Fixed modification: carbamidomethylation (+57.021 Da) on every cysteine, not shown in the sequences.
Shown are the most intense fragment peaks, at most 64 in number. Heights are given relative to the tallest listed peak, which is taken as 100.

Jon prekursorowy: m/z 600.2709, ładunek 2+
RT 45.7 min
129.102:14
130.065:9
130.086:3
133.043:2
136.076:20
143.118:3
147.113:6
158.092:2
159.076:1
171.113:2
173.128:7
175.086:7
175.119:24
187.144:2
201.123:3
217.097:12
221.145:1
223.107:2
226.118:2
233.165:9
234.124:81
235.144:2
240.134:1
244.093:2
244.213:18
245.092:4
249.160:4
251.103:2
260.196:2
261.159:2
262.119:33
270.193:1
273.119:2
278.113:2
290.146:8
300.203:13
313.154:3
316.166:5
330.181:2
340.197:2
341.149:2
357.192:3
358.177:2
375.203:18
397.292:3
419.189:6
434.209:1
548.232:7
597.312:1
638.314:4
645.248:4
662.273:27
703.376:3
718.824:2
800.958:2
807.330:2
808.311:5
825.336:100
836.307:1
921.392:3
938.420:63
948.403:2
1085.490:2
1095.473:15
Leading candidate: NFIYNEEDR 0.99
Modified residues: none | Chemical formula: C52H74N14O19 | Calculated monoisotopic mass: 1198.5255 Da | Error: +1.5 ppm | Matched intensity: 72% | Backbone bonds with an ion: 8 of 8 | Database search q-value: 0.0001 | Stretches of unproven order: none
What each peak is:
y1 175.12
y2 290.15
y3 419.19
y4 548.23
y5 662.27
y6 825.34
y7 938.42
y8 1085.49
b2 262.12
b3 375.20
y1-NH3 158.09
y2-NH3 273.12
y5-NH3 645.25
y6-H2O 807.33
y6-NH3 808.31
y7-NH3 921.39
b2-NH3 245.09
b3-H2O 357.19
b3-NH3 358.18
a2 234.12
internal-FI-CO 233.17
internal-NE 244.09
internal-FI 261.16
internal-YN 278.11
Y immonium 136.08

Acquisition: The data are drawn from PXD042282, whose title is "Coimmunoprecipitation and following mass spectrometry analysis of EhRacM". The sample was prepared from Entamoeba histolytica HM-1:IMSS. The sample: strain: HM-1:IMSS; material: trophozoites; genotype: empty vector (pEhEx-HA mock); treatment: DSP crosslinking; medium: BIS medium; extract: anti-HA co-immunoprecipitation eluate. The protease here was trypsin. The instrument in this experiment was Orbitrap Fusion Lumos.